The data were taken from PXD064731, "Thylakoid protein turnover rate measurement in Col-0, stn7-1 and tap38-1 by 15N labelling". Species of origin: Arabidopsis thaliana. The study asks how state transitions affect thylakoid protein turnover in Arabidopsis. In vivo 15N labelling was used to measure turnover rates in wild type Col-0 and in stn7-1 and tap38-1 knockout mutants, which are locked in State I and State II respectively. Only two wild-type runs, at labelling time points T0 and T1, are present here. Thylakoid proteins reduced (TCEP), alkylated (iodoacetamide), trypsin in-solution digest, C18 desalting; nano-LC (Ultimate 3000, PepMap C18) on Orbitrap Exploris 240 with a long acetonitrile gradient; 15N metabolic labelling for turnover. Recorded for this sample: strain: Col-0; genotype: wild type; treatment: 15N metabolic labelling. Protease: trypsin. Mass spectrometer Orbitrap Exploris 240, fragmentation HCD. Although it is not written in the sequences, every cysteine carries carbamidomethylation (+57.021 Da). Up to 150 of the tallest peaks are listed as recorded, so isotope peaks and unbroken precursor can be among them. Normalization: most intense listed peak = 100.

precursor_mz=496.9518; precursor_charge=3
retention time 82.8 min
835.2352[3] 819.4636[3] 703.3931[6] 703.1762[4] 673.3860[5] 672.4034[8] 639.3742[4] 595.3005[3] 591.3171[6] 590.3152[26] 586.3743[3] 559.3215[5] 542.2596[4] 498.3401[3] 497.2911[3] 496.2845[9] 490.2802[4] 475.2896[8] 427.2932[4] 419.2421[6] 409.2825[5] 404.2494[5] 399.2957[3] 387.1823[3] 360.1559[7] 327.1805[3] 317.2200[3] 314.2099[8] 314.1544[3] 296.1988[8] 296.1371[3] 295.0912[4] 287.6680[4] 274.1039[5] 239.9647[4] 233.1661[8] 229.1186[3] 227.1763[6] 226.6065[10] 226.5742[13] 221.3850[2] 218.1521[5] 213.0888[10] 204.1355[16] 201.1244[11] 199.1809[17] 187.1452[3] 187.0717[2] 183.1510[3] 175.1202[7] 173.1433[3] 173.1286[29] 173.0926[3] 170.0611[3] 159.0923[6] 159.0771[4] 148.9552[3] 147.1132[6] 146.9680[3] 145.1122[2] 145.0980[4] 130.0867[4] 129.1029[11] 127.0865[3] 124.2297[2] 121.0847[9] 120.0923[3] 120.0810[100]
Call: LLSLPDFLDASIGK
Confidence in the match: secure
Bond coverage: 10 of 13
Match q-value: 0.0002
Labelled peaks: imm(F) at 120.0810 | imm(F) 13C at 121.0847 | y1-H2O at 129.1029 | y1-NH3 at 130.0867 | y1 at 147.1132 | int(AS) at 159.0771 | int(LS-CO) at 173.1286 | int(DA) at 187.0717 | a2 at 199.1809 | int(LS) at 201.1244 | y2 at 204.1355 | int(PD) at 213.0888 | b2 at 227.1763 | int(LD) at 229.1186 | int(DAS) at 274.1039 | b3-H2O at 296.1988 | b3 at 314.2099 | y3 at 317.2200 | int(PDF) at 360.1559 | a4 at 399.2957 | y4 at 404.2494 | b4-H2O at 409.2825 | b4 at 427.2932 | y5 at 475.2896 | y6 at 590.3152 | y6 13C at 591.3171 | b6 at 639.3742